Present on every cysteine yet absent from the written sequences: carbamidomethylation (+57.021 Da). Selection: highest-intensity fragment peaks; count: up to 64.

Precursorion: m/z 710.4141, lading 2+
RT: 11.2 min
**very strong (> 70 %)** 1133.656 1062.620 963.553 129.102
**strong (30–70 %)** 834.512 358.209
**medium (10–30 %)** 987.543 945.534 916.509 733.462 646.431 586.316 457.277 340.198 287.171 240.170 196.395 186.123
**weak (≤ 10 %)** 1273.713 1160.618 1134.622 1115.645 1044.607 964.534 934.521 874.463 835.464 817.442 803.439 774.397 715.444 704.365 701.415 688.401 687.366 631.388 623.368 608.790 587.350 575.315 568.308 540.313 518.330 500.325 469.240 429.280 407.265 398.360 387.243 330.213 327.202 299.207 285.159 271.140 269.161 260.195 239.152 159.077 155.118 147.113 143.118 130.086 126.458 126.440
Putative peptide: TGKAVETSPK[Methyl]FIK [good]
Modified residues: methylation on K10
Molecular formula: C65H110N16O19
Precursor mass error: +0.2 ppm
Bonds covered: 10 of 12
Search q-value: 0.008
Protein: Elongation factor 1-alpha (TEF, Q09069)
Measured neutral mass: 1418.814 Da
Labelled peaks: y1 +K 147.113, y2 +I 260.195, y3 +F 407.265, y5 +PK[Methyl] 646.431, y6 +S 733.462, y7 +T 834.512, y8 +E 963.553, y9 +V 1062.620, y10 +A 1133.656, y11^2 +K 631.388, b2 +TG 159.077, b3 +K 287.171, b4 +A 358.209, b5 +V 457.277, b6 +E 586.316, b7 +T 687.366, b8 +S 774.397, b11 +PK[Methyl]F 1160.618, b12 +I 1273.713, y1-H2O 129.102, y1-NH3 130.086, y6-H2O 715.444, y8-H2O 945.534, y9-H2O 1044.607, y10-H2O 1115.645, b3-H2O 269.161, b4-H2O 340.198, b6-H2O 568.308, a4 330.213, a5 429.280, p-H2O^2 701.415, internal GK 186.123, internal PK[Methyl] 240.170, internal KAV 299.207, internal SPK[Methyl] 327.202, internal PK[Methyl]FI 500.325

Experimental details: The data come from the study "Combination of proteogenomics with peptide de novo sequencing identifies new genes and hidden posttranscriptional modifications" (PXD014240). The sample was prepared from Sordaria macrospora. Sample conditions: strain: R19027 (wild type); genotype: wild type; genome: PRJNA391581; material: mycelium; time: 7 days; medium: BMM liquid medium; method: trypsin digestion, pH 8. Proteins were proteolysed with trypsin.